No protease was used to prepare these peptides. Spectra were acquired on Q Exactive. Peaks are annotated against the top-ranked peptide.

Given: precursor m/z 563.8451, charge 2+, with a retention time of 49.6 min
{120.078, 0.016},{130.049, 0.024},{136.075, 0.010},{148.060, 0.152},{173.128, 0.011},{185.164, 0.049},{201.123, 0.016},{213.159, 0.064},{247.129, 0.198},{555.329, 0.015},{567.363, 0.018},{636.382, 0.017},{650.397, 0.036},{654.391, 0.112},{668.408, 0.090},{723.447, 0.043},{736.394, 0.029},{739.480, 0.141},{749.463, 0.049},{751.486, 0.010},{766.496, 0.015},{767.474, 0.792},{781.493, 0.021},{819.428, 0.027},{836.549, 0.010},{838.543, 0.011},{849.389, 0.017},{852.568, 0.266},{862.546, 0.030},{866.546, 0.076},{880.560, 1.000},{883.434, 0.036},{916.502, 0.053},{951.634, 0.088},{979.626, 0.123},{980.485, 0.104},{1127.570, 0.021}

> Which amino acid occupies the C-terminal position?
E, glutamate.

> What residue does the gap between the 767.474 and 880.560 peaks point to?
Difference 113.086, in line with leucine or isoleucine (L/I) (residue mass 113.084).

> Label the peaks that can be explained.
m/z 148.060: y1 +E
m/z 247.129: y2 +V
m/z 567.363: b5
m/z 668.408: b6 +T
m/z 767.474: b7 +V
m/z 880.560: b8 +L
m/z 979.626: b9 +V
m/z 130.049: y1-H2O
m/z 650.397: b6-H2O
m/z 749.463: b7-H2O
m/z 862.546: b8-H2O
m/z 739.480: a7
m/z 852.568: a8
m/z 951.634: a9
m/z 555.329: p-NH3++
m/z 173.128: internal SI-CO
m/z 185.164: internal VL-CO
m/z 201.123: internal SI
m/z 213.159: internal VL
m/z 654.391: internal PRSITV

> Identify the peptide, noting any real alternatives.
IPRSITVLVE - 0.99

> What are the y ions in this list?
y1 and y2.

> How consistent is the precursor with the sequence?
Error -0.1 ppm vs. calculated m/z 563.8452.